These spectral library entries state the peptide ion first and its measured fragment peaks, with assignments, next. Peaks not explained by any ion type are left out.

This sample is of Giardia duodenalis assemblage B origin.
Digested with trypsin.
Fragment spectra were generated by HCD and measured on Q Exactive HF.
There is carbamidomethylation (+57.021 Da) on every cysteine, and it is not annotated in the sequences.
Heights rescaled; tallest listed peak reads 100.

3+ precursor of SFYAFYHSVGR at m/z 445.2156
110.072 13 imm(H)
120.081 58 imm(F)
136.076 45 imm(Y)
175.119 9 y1
207.113 100 a2
235.107 26 b2
269.148 4 y5-H2O++
278.153 19 y5++
359.683 10 y6++
382.176 6 internal FYA
418.240 22 y4
433.218 10 y7++
468.738 13 y8++
550.267 6 y9++
555.299 25 y5
718.361 17 y6
865.428 11 y7
Chance of being right: 0.99

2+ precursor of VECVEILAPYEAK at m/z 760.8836
129.102 77 y1-H2O
133.043 76 imm(C(cam))
136.076 63 imm(Y)
201.123 55 a2
229.118 44 b2
389.147 99 b3
461.200 31 internal APYE
607.311 100 y5
678.343 86 y6
791.429 67 y7
904.522 43 y8
1033.564 68 y9
Chance of being right: 0.99

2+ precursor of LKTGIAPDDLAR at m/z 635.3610
175.119 47 y1
242.186 50 b2
359.244 18 y3
400.252 12 b4
474.267 16 y4
578.814 23 y11++
686.346 41 y6
757.384 54 y7
927.489 44 y9
1010.529 13 y10-H2O
1028.536 100 y10
Chance of being right: 0.99

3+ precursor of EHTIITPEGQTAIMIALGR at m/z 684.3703
175.119 19 y1
186.087 10 internal GQ
199.108 14 internal TP
215.138 10 internal TI
227.102 20 internal PE
232.140 18 y2
249.098 13 b2-H2O
267.108 24 b2
284.124 10 internal PEG
301.153 12 internal QTA
345.224 19 y3
350.147 16 b3-H2O
368.156 19 b3
412.182 16 internal PEGQ
416.261 48 y4
463.230 22 b4-H2O
481.241 18 b4
513.229 10 internal PEGQT
529.346 55 y5
576.314 12 b5-H2O
594.325 26 b5
595.297 19 b11-H2O++
630.814 13 b12-H2O++
660.386 100 y6
677.361 30 b6-H2O
695.372 36 b6
773.471 80 y7
844.507 50 y8
921.470 10 b8
945.556 35 y9
Chance of being right: 0.99